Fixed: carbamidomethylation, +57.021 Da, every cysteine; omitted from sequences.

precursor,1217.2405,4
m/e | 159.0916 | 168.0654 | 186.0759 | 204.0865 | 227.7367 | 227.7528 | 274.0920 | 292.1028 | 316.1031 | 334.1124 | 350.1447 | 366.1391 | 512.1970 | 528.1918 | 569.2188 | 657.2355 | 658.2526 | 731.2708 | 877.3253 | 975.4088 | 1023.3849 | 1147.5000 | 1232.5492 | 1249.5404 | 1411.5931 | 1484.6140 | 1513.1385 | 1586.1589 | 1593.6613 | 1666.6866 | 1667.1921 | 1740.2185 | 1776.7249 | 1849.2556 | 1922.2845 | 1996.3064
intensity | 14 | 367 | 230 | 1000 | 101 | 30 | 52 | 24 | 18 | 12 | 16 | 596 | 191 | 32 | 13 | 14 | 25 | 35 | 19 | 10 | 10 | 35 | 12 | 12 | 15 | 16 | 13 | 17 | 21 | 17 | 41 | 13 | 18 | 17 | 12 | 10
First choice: not identified
Neutral mass: 4864.933 Da

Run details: Digestion enzyme: trypsin. Fragmentation used: HCD.